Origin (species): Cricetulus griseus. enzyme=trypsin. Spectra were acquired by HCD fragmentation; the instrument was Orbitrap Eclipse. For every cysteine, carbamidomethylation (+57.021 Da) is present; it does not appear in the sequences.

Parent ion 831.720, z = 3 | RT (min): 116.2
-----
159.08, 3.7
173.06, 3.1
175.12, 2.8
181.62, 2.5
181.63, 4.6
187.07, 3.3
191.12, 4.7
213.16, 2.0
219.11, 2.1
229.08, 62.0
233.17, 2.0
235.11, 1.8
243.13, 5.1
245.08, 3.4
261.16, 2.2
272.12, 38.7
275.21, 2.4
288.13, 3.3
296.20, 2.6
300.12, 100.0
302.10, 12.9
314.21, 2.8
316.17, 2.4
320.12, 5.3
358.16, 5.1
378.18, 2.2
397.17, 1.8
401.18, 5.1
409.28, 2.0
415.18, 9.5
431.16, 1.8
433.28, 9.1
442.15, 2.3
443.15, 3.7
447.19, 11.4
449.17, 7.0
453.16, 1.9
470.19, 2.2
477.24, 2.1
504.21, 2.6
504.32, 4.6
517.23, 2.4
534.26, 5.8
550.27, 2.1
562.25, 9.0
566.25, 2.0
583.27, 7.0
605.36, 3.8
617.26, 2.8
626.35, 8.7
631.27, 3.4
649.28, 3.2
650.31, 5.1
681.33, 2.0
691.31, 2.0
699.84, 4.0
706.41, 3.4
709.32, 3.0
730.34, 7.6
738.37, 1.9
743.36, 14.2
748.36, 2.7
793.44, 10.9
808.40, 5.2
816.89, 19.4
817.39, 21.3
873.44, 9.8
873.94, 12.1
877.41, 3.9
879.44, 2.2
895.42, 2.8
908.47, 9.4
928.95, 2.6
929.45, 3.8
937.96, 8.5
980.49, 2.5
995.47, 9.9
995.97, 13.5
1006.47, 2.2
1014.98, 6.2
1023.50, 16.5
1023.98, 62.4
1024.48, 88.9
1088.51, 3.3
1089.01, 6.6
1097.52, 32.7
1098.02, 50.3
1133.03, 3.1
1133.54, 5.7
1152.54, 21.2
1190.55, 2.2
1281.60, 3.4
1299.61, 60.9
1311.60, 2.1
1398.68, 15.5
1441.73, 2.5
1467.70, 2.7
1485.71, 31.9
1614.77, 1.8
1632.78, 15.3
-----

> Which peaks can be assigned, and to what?
300.12,b3+
1024.48,y19++ 13C
1023.98,y19++
229.08,b2+
1299.61,y12+
1098.02,y20++ 13C
272.12,a3+
1097.52,y20++
1485.71,y14+
817.39,y15++ 13C
1152.54,y11+
816.89,y15++
1023.50,y10+
1398.68,y13+
1632.78,y15+
743.36,y14++
995.97,y18++ 13C
302.10,GDE internal
873.94,y16++ 13C
447.19,b4+
793.44,y8+
995.47,y18++
873.44,y16++
415.18,GDEL internal
908.47,y9+
433.28,y4+
937.96,y17++
449.17,FGDE internal
1089.01,y20-NH3++
1014.98,y19-H2O++
1133.54,y21++ 13C
320.12,FGD internal
358.16,DEL internal
243.13,EL internal
650.31,y12++
191.12,AF-CO internal
504.32,y5+
699.84,y13++
605.36,y6+
929.45,y17-NH3++
159.08,GT internal
706.41,y7+
245.08,DE internal
1281.60,y12-H2O+
1088.51,y20-H2O++
187.07,DA internal
173.06,GD internal
1133.03,y21++
1467.70,y14-H2O+
928.95,y17-H2O++
504.21,b5+
275.21,y2+
261.16,LF internal
1006.47,y10-NH3+
1190.55,y22++
219.11,AF internal
233.17,LF-CO internal
235.11,FS internal
1614.77,y15-H2O+

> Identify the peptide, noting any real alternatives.
1. [Acetyl]-ADAFGDELFSVFEDDSTTAGTKK - 0.99